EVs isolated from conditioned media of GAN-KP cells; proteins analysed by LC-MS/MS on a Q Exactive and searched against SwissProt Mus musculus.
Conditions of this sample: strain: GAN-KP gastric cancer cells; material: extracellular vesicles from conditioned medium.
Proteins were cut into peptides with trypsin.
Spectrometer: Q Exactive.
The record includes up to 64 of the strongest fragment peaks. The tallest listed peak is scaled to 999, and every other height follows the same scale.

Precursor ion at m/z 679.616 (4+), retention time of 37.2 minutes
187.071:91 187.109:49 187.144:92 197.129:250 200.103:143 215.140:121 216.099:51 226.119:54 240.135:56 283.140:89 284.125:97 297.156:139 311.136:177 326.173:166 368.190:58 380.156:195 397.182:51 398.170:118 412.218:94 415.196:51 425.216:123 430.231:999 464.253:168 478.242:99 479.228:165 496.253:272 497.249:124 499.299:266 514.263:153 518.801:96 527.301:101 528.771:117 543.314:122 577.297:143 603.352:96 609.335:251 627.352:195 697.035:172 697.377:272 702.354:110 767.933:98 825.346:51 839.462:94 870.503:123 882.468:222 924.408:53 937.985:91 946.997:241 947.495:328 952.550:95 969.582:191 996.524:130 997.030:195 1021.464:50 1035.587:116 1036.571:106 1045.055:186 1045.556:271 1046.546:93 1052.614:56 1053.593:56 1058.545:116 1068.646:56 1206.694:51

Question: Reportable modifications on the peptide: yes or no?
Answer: No, there is none to report.

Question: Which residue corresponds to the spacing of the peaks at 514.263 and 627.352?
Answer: Observed 113.089, residue mass 113.084, matched to leucine or isoleucine (L/I).

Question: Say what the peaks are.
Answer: 187.07 (GE internal), 187.11 (SV internal), 197.13 (PV internal), 200.10 (b2), 216.10 (GAS internal), 284.13 (PGE internal), 311.14 (b4-NH3), 326.17 (PVE internal), 397.18 (b5-H2O), 398.17 (b5-NH3), 412.22 (y4-H2O), 415.20 (b5), 430.23 (y4), 496.25 (b6-H2O), 514.26 (b6), 543.31 (y5), 603.35 (y11++), 609.34 (b7-H2O), 627.35 (b7), 697.04 (y19+++), 839.46 (y24+++), 870.50 (y8), 882.47 (y16++), 937.99 (y17-H2O++), 947.00 (y17++), 947.50 (y17++ isotope), 952.55 (y9-NH3), 969.58 (y9), 996.52 (y18++), 997.03 (y18++ isotope), 1045.06 (y19++), 1045.56 (y19++ isotope), 1068.65 (y10)

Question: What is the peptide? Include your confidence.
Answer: {"QAGASVLPVETEAQEHVVAQKLPGEK": "99%"}

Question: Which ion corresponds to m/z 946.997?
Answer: It is y17++ at m/z 946.997: the last 17 residues (ETEAQEHVVAQKLPGEK), charge 2+.

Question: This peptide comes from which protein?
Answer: Band 4.1-like protein 2 (Epb41l2, O70318), residues 785 to 810.

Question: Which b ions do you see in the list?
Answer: b2, b5, b6 and b7.

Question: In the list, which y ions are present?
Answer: y4, y5, y8, y9, y10, y11, y16, y17, y18, y19 and y24.